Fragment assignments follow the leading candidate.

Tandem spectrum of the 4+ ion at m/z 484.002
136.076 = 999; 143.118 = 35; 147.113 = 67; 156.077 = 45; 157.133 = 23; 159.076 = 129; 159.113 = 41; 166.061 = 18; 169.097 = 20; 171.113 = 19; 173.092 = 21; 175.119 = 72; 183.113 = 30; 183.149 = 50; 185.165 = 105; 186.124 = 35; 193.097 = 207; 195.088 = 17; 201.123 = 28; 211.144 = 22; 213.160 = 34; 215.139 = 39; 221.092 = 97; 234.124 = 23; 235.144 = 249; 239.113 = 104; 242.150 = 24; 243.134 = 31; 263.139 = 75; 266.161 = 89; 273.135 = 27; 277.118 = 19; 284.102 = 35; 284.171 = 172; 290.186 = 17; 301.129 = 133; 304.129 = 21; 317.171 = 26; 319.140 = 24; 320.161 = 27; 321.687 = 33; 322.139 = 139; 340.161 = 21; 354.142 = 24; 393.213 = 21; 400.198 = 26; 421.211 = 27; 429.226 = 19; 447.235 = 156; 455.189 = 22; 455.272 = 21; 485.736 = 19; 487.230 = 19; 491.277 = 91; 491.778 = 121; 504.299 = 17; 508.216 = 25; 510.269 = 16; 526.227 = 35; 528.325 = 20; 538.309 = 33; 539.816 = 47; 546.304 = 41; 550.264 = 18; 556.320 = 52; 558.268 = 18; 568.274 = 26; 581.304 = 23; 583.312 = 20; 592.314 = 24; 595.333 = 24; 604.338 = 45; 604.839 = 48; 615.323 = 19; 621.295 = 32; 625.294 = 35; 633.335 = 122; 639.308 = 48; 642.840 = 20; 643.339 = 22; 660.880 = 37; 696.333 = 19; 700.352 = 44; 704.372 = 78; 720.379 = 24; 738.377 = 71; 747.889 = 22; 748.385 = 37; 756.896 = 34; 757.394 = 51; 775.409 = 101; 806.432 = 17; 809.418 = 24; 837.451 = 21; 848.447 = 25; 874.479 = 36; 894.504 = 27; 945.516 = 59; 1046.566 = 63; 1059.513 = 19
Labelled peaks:
  147.11 y_1 +K
  284.17 y_2 +H
  447.24 y_3 +Y
  546.30 y_4 +V
  633.34 y_5 +S
  317.17 y_5^2+
  704.37 y_6 +A
  775.41 y_7 +A
  874.48 y_8 +V
  945.52 y_9 +A
  1046.57 y_10 +T
  592.31 y_11^2+ +H
  642.84 y_12^2+ +T
  700.35 y_13^2+ +D
  756.90 y_14^2+ +I
  806.43 y_15^2+ +V
  159.08 b_2 +TG
  322.14 b_3 +Y
  421.21 b_4 +V
  1059.51 b_10
  266.16 y_2-18
  757.39 y_7-18
  429.23 y_8-17^2+
  583.31 y_11-18^2+
  747.89 y_14-18^2+
  748.39 y_14-17^2+
  304.13 b_3-18
  485.74 b_9-18^2+
  393.21 a_4
  143.12 internal AV-28
  171.11 internal AV
  173.09 internal TA
  185.17 internal VI-28
  193.10 internal GY-28
  213.16 internal VI
  221.09 internal GY
  235.14 internal YV-28
  239.11 internal TH
  242.15 internal AVA
  263.14 internal YV
  273.14 internal YH-28
  301.13 internal YH
  320.16 internal GYV
  340.16 internal THT
  354.14 internal DTH
  400.20 internal VYH
  455.19 internal DTHT
  487.23 internal SVYH
  136.08 immonium Y
  643.34 y_12^2+ M+1
Interpretation: TGYVIDTHTAVAASVYHK [99%]
Mods: none | Elemental formula: C87H133N23O27 | Calculated monoisotopic mass: 1931.9741 Da | Intensity explained: 70% | Bond coverage: 16 of 17 | Source protein: Threonine synthase (thrC, C7GDG6) | Location: 391-408 | Taxon: Roseburia intestinalis | Neutral mass: 1931.979 Da | Residues whose order the peaks leave open: T1-G2

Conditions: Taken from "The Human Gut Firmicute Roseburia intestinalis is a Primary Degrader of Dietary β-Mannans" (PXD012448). organism=Roseburia intestinalis L1-82. Sample conditions: strain: L1-82; genome: PRJNA30005; medium: YCFA with 0.5% glucose; time: mid-exponential phase. The digestion used trypsin. Fragment spectra were generated by HCD and measured on Q Exactive.